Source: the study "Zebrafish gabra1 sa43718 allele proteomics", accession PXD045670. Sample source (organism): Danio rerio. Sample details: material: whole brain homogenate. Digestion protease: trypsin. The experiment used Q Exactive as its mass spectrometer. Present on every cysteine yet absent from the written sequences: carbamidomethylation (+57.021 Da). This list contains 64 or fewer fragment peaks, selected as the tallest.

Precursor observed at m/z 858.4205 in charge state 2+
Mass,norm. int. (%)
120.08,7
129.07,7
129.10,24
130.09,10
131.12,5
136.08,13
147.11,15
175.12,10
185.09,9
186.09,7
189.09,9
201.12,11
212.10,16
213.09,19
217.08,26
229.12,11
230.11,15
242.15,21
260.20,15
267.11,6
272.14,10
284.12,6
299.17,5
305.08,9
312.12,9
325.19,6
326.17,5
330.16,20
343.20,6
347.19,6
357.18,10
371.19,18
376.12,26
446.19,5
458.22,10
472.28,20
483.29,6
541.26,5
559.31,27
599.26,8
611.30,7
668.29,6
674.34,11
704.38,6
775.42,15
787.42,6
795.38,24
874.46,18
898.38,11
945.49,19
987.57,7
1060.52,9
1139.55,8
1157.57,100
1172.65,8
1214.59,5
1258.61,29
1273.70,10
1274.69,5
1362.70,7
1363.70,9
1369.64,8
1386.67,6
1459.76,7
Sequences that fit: {"TDIQTPDASLDSPDLK": "99%"}
PTMs: none
Precursor mass error: +0.2 ppm
Share of listed intensity explained: 64%
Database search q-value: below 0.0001
Protein: AHNAK nucleoprotein (ahnak, F1QZ50)
Residues: 6020-6035
Measured neutral mass: 1714.826 Da
Residues whose order the peaks leave open: T1-D2, A8-S9, P13-D14
Fragment annotation: [(129.10, "y1-H2O+"), (130.09, "y1-NH3+"), (147.11, "y1+"), (185.09, "SP internal"), (189.09, "a2+"), (201.12, "SL internal"), (212.10, "QT-H2O internal"), (213.09, "PD internal"), (217.08, "b2+"), (229.12, "DI internal"), (230.11, "QT internal"), (242.15, "IQ internal"), (260.20, "y2+"), (284.12, "PDA internal"), (325.19, "IQT-H2O internal"), (326.17, "PDL internal"), (330.16, "b3+"), (343.20, "IQT internal"), (357.18, "DIQ internal"), (458.22, "b4+"), (472.28, "y4+"), (541.26, "b5-H2O+"), (559.31, "y5+"), (599.26, "PDASLD internal"), (674.34, "y6+"), (787.42, "y7+"), (945.49, "y9+"), (1060.52, "y10+"), (1139.55, "y11-H2O+"), (1157.57, "y11+"), (1258.61, "y12+"), (1369.64, "y13-NH3+"), (1386.67, "y13+")]